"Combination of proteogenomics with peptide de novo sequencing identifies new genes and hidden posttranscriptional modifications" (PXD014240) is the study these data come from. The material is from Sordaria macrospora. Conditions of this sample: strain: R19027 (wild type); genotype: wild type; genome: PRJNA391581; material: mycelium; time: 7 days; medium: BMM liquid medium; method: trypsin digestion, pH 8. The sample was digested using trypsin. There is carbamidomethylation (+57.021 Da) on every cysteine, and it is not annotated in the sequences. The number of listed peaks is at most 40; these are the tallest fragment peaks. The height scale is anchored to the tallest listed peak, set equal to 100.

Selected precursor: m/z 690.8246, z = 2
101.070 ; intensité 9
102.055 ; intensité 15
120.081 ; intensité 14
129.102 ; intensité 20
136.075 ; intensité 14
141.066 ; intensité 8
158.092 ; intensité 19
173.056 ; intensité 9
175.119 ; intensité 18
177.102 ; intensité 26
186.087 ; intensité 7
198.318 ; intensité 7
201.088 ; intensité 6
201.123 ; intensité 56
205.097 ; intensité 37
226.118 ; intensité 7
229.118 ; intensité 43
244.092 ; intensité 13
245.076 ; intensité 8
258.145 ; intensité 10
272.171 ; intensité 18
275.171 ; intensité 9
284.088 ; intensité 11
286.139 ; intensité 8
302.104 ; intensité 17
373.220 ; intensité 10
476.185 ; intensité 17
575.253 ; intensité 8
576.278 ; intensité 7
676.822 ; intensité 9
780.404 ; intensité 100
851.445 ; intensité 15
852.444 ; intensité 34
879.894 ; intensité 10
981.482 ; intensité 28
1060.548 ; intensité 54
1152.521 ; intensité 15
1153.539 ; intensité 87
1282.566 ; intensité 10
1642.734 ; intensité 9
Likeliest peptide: VEGDEAPFYTPR, 0.99
Modified residues: none
Formula: C62H89N15O21
Matched intensity: 46%
Bond coverage: 7 of 11
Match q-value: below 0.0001
From protein: Glutamine-dependent NAD(+) synthetase (SMACR_08354, A0A8S8ZMQ6)
Stretches of unproven order: V1-E2, D4-E5, P7-Y9
Fragment matches:
y6: 780.404
a2: 201.123
b2: 229.118
y1-NH3: 158.092
y1: 175.119
y2: 272.171
y7: 851.445
imm. E: 102.055
y10: 1152.521
imm. F: 120.081
imm. Y: 136.075
y3: 373.220
a3: 258.145
int(GD): 173.056
b3: 286.139
int(DE): 245.076
int(EA): 201.088